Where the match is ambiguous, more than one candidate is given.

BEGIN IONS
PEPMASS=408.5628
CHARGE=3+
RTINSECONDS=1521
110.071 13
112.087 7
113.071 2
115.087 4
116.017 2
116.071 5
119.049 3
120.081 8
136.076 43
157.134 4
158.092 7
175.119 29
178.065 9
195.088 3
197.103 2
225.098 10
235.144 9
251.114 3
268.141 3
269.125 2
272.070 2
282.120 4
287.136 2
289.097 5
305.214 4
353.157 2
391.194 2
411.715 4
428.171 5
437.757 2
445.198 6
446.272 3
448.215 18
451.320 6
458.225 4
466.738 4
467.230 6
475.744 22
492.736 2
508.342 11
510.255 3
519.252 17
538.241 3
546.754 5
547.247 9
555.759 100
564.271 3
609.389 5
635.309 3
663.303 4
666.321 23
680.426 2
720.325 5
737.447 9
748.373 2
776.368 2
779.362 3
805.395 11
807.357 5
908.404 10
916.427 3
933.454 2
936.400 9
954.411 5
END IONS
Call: YVSHGATGK[TMTpro] (0.95)
Modifications: a TMTpro tag on K9
Elemental formula: C48[13C]7H87N13[15N]2O16
Bond coverage: 6 of 8
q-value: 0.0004
Fragment ions:
| m/z | ion |
|---|---|
| 136.076 | immonium Y |
| 110.071 | immonium H |
| 508.342 | y2+ |
| 737.447 | y5+ |
| 235.144 | a2+ |
| 451.320 | y1+ |
| 609.389 | y3+ |
| 305.214 | cleaved tag |
| 437.757 | y6++ |
| 680.426 | y4+ |

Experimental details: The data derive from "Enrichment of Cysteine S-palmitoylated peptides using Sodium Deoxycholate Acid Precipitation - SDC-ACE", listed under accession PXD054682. The study's record names Acyrthosiphon pisum and Mus musculus. Sample conditions: material: tissue membrane protein fraction (pooled TMT mix of six tissues); tmt channels: kidney, heart, brain, liver, brown adipose tissue, white adipose tissue (2 replicates each), tissue mixture; extract: SDC-ACE enriched de-palmitoylated peptides; method: TMTpro labelling, high pH RP fractionation, Orbitrap Exploris 480, HCD; fraction: high pH fraction 05. The proteins were cleaved with trypsin. Which fragmentation method? HCD.